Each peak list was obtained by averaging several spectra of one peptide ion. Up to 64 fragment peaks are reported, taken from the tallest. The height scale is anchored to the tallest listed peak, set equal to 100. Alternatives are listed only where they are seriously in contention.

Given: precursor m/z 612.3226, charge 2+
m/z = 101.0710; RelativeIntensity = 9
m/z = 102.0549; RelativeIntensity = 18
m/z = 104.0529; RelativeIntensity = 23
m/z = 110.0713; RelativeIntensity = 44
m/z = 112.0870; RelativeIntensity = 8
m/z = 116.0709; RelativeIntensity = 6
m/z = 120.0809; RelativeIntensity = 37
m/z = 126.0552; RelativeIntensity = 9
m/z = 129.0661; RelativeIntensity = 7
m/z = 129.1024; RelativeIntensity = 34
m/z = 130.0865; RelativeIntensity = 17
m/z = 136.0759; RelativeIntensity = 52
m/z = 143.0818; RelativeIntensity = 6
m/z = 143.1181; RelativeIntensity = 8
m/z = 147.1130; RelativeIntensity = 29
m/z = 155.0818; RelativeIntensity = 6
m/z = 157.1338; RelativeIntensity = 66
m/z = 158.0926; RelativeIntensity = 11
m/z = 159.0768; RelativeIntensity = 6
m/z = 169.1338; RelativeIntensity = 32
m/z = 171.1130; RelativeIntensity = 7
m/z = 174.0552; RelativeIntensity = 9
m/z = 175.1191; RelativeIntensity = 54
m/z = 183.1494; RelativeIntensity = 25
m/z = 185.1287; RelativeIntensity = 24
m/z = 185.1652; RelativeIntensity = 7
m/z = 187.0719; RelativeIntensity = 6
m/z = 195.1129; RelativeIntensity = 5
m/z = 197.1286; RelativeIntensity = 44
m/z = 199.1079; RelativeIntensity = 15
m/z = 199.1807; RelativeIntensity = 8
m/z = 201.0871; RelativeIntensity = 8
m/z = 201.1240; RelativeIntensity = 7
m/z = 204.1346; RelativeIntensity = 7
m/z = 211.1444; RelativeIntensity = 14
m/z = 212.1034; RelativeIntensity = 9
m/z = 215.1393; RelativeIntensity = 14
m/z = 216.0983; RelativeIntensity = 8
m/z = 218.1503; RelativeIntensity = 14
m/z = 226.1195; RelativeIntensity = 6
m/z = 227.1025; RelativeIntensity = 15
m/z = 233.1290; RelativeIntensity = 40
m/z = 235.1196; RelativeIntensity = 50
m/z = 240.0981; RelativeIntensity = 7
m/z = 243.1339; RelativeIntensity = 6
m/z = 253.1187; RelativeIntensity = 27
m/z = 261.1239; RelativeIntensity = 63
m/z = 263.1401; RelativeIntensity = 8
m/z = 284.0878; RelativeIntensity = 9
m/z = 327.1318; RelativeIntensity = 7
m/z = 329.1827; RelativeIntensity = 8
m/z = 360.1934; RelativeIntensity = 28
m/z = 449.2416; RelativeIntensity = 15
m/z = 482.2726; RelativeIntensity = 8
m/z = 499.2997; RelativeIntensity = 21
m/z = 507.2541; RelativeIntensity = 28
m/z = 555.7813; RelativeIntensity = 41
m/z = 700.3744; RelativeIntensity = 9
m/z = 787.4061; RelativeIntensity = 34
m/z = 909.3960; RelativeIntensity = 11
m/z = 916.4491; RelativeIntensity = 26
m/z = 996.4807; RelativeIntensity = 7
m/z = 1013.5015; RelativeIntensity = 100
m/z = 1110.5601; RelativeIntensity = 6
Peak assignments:
175.1191: y1 +R
499.2997: y4 +PLN
700.3744: y6 +SN
787.4061: y7 +S
916.4491: y8 +E
1013.5015: y9 +P
507.2541: y9^2
1110.5601: y10 +P
555.7813: y10^2
211.1444: b2 +IP
158.0926: y1-17
482.2726: y4-17
996.4807: y9-17
183.1494: a2
102.0549: immonium E
112.0870: immonium R-17
Putative IDs:
- IPPESSNPLNR 99%
Formula: C52H86N16O18; Source protein: Cation efflux system protein CusA (cusA, P38054); Position in protein: 509-519; Protein's organism: Escherichia coli; Order not shown by the fragments: S6-N7, P8-N10

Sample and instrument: Species: Escherichia coli. The spectra were recorded with HCD fragmentation.